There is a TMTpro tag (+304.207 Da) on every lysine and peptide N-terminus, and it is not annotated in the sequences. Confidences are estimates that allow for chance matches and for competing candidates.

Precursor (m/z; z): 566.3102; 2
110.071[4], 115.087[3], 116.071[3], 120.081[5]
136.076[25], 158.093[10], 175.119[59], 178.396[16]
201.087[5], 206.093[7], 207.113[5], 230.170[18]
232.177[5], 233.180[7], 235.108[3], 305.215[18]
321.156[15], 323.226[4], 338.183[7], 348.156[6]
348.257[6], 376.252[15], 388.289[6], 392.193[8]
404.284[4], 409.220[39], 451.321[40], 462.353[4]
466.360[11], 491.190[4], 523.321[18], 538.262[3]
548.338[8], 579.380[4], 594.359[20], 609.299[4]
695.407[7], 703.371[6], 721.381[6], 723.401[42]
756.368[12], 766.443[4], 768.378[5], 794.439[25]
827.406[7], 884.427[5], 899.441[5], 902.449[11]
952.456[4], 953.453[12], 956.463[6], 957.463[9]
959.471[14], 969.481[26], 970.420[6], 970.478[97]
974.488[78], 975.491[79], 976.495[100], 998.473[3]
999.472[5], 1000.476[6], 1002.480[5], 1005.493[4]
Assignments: 120.08 immonium F; 136.08 immonium Y; 158.09 y1-NH3; 175.12 y1; 305.22 intact tag; 321.16 y2-NH3; 338.18 y2; 348.16 internal FAE; 348.26 a1; 376.25 b1; 392.19 y3-NH3; 409.22 y3; 523.32 b2; 538.26 y4; 594.36 b3; 609.30 y5; 695.41 a4; 723.40 b4; 756.37 y6; 766.44 a5; 794.44 b5
Best hit: AFAEAYR
P(correct): 99%
Modifications: only the fixed ones | Formula: C46[13C]7H79N11[15N]2O14 | Error: +1.2 ppm | Explained intensity: 34% | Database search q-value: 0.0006 | Organism: Saccharomyces cerevisiae

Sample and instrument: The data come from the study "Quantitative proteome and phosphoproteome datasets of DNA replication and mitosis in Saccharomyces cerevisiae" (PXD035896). Sample: Saccharomyces cerevisiae. Sample conditions: strain: W303; material: cells; genotype: wild type; medium: YEPD (yeast extract, peptone, glucose); method: TMT isobaric labelling. Cleaved with trypsin. Fragmentation method: HCD.